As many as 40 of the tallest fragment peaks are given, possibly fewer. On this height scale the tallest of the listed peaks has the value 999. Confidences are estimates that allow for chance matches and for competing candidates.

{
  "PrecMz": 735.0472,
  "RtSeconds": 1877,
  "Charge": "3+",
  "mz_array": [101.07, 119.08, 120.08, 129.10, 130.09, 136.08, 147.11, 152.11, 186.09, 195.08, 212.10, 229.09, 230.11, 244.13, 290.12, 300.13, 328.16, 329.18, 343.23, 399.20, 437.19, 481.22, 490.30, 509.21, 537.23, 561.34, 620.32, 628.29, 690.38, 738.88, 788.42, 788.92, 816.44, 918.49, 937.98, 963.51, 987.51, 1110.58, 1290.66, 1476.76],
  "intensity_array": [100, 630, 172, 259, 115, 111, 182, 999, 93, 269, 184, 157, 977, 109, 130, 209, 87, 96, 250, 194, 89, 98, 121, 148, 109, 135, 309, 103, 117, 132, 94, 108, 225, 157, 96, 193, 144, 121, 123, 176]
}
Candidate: TQVNNAVSVDEKDIEAFK(cr)K 99%
PTMs: crotonylation on K18; Calculated monoisotopic mass: 2202.1168 Da; Mass error: +1.3 ppm; Matched intensity: 56%; Cleavages seen: 11 of 18; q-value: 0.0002; From protein: PTS system mannose-specific EIIAB component (manX, P69799); Location: 275-293; Taxon: Escherichia coli
Identified fragments:
230.11  b2
129.10  y1-H2O
343.23  y2
300.13  int NNA
399.20  int VNNA
212.10  b2-H2O
147.11  y1
1476.76  y12
120.08  imm. F
229.09  int NN
918.49  y7
987.51  y17++
561.34  y4
738.88  y12++
1290.66  y10
490.30  y3
690.38  y5
130.09  y1-NH3
244.13  int KD
788.92  y13++ isotope
101.07  imm. Q
329.18  b3
937.98  y16++
788.42  y13++
186.09  int NA
328.16  int VNN

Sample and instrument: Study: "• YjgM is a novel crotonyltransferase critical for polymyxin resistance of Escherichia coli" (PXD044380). Species: Escherichia coli. Conditions of this sample: material: whole-cell protein; genotype: wild type; extract: crotonyl-lysine peptide enrichment. Digest: trypsin. Fragmentation was carried out by HCD, with Q Exactive as the instrument.